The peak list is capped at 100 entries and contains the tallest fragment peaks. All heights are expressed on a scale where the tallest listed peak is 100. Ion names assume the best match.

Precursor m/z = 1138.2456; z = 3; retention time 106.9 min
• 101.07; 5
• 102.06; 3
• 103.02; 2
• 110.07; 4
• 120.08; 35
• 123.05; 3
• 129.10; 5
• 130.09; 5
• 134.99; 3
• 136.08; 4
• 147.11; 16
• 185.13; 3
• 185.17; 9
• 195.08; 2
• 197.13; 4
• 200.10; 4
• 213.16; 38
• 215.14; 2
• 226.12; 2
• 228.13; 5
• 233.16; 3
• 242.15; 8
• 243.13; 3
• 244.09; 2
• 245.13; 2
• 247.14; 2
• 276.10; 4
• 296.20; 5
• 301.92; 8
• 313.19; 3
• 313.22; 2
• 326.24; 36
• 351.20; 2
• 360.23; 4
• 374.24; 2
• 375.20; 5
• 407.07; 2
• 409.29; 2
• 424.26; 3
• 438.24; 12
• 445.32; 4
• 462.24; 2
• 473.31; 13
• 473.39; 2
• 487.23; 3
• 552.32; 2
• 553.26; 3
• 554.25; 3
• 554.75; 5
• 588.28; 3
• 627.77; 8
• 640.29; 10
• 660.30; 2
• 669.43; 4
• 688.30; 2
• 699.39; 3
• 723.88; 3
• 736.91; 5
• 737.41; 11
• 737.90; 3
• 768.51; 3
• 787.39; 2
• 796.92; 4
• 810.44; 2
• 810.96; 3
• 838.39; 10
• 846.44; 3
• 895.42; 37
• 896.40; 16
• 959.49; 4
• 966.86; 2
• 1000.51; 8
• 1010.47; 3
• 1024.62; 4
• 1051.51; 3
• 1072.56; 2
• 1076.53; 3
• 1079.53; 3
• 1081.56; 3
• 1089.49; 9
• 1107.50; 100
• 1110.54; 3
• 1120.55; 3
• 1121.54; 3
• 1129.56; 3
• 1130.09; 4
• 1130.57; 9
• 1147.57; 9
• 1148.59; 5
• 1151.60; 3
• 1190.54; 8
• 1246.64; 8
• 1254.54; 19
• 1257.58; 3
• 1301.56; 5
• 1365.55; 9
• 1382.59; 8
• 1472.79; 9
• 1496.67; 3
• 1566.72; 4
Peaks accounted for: immonium Q 101.07, immonium E 102.06, immonium F 120.08, y1-H2O 129.10, y1-NH3 130.09, y1 147.11, int(AL) 185.13, a2 185.17, int(PV) 197.13, int(QA) 200.10, b2 213.16, int(VQ) 228.13, int(LQ) 242.15, int(FP) 245.13, int(FV) 247.14, int(QM(+15.99)) 276.10, int(PVV) 296.20, int(QAL) 313.19, b3 326.24, y3 351.20, int(FVQ) 375.20, int(PVVQ) 424.26, y4 438.24, a4 445.32, b4 473.31, int(PVVQQ) 552.32, y5 553.26, y11++ 554.25, y12++ 627.77, y6 640.29, b6 669.43, int(PVVQQF) 699.39, b7 768.51, y8 838.39, y9 895.42, b9 1024.62, y11-H2O 1089.49, y11 1107.50, y12-CH4SO 1190.54, y12 1254.54, y13-NH3 1365.55, y13 1382.59, y15 1566.72
Likeliest peptide: VLIFPVVQQFTEAFVQALQM(+15.99)PDGPTSDSGFK
Confidence: near certain, 99%
Modified residues: oxidation on M20
Molecular formula: C157H238N36O47S
Calculated monoisotopic mass: 3411.7061 Da
Protein: Importin-9 (Ipo9, Q91YE6)
Protein's organism: Mus musculus
Observed mass: 3411.715 Da
Residues whose order the peaks leave open: V1-L2, P5-V6, F10-Q16, A17-L18, P21-D22, P24-T25, G29-F30

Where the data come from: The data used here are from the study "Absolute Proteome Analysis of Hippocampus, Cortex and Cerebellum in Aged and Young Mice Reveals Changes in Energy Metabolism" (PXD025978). The sample originates from Mus musculus. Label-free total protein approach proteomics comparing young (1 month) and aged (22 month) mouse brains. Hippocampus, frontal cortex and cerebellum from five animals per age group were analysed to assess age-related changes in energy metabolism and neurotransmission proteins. Sample details: strain: C57BL/10J; extract: SDS lysate, MED FASP LysC and trypsin digest. Protease for the digest: trypsin. Fragmentation by HCD; spectra measured on Q Exactive HF.